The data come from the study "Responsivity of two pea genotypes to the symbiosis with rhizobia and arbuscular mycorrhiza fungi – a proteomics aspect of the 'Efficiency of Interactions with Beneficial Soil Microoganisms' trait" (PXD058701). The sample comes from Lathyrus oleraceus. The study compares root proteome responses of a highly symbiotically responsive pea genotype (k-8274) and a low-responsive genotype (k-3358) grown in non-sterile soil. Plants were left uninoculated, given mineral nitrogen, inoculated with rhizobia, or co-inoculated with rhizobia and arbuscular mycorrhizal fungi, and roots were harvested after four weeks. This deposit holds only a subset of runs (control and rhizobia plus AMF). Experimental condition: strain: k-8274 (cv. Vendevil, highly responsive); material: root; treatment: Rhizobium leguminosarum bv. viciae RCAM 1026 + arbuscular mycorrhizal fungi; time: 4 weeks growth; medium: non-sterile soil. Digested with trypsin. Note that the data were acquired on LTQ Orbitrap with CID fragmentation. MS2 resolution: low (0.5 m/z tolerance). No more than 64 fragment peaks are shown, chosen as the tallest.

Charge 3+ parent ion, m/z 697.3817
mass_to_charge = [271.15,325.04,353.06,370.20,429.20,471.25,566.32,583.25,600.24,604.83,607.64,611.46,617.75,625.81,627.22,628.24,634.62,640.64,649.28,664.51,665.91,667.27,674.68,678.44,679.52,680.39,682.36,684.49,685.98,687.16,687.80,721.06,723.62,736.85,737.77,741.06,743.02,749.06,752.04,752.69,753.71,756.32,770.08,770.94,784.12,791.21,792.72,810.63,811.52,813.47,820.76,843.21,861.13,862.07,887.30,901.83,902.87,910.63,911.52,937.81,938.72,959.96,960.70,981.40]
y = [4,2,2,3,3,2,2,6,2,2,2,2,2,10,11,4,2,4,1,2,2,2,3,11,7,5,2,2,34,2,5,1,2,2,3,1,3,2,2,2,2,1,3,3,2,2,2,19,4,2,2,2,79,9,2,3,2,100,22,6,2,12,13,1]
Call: GNVVTFNELVSIWENKIK (fairly confident, 90%)
Modified residues: none
Chemical formula: C96H152N24O28
Calculated mass: 2089.1208 Da
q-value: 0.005
Taxon: Pisum sativum
Neutral mass: 2089.123 Da
Labelled peaks: 736.85 [y12++], 810.63 [y13++], 861.13 [y14++], 910.63 [y15++], 959.96 [y16++], 678.44 [y17+++], 271.15 [b3], 370.20 [b4]